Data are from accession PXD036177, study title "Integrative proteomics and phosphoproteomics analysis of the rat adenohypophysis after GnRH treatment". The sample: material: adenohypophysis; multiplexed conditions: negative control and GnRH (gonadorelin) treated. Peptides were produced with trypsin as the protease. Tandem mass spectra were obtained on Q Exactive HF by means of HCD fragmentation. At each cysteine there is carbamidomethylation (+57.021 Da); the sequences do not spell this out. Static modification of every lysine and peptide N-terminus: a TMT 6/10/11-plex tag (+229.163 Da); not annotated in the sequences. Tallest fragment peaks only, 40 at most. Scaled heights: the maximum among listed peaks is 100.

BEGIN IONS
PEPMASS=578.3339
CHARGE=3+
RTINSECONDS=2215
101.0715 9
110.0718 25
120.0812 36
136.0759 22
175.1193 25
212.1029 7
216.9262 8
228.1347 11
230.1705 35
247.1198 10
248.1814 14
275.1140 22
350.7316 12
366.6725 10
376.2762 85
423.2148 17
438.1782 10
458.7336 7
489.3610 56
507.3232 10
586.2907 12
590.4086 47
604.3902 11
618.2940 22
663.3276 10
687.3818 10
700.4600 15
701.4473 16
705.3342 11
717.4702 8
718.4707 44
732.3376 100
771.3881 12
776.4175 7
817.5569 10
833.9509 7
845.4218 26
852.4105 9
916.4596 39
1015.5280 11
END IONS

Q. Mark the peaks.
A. {"immonium Q": 101.0715, "internal-NL": 228.1347, "tag ion": 230.1705, "y4-H2O^2+": 350.7316, "y1": 376.2762, "y2": 489.3610, "y3": 590.4086, "b4": 618.2940, "y4-H2O": 700.4600, "y4-NH3": 701.4473, "y4": 718.4707, "b5": 732.3376, "b6": 845.4218, "b7": 916.4596, "b8": 1015.5280}

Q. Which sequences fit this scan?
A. DASDNLAVQTLK (very high, 99%)

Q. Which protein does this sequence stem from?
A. eIF-2-alpha kinase GCN2 (Eif2ak4, D4A7V9), residues 1502 to 1513.